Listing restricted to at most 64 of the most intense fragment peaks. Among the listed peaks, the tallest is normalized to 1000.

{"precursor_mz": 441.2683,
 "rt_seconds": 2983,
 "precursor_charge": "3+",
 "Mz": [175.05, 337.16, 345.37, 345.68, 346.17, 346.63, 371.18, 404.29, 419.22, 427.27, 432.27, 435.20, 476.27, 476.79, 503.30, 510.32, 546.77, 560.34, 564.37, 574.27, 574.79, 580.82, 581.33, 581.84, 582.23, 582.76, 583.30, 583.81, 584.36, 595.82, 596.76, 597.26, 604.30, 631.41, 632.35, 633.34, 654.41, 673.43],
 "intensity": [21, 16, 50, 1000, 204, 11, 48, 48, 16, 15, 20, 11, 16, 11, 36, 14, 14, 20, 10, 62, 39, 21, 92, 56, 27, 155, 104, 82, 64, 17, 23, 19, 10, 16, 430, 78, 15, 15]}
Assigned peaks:
mz,ion
175.05,y1+
371.18,y3+
345.68,y5++
404.29,b1+
503.30,b2+
632.35,b3+
574.27,b7++
633.34,b3+ iso1
Best match: [TMTpro]-VVEYRPVR - 0.99
Mods: a TMTpro tag on the N-terminus | Precursor mass error: -0.6 ppm | Observed mass: 1320.783 Da

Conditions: The biological material was derived from Streptomyces formicae. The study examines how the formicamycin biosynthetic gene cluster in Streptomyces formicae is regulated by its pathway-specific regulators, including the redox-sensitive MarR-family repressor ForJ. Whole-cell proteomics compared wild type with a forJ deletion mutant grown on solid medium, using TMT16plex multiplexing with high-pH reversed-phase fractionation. Digestion: trypsin. MS2 spectra: CID, acquired on Orbitrap Eclipse. Expect fragment mass errors of up to 0.5 m/z.